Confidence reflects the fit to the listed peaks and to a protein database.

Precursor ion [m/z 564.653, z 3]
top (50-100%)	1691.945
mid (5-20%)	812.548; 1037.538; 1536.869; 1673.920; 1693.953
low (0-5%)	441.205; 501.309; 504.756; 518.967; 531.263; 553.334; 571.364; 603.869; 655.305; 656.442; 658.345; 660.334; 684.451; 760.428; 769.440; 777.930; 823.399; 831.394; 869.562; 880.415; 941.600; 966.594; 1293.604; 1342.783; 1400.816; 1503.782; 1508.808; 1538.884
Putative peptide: KRSKALKGPAPAHGHH
Probability: 0.90
Chemical formula: C74H122N28O18 | Calculated mass: 1690.9492 Da | Protein match: ATP synthase F(0) complex subunit j, mitochondrial (Atp5mj, P56379) | Protein's organism: Mus musculus | Precursor neutral mass: 1690.937 Da
Annotation:
504.756 y10^2
571.364 b5
655.305 y6
684.451 b6
760.428 b15-17^2
812.548 b7
823.399 y8
869.562 b8
880.415 y9
1342.783 b13
1536.869 b15
1691.945 precursor

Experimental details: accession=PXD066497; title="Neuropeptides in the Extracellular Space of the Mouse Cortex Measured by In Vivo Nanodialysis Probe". Origin (species): Mus musculus. Enzyme: none (no digestion step). Data were collected on timsTOF Pro.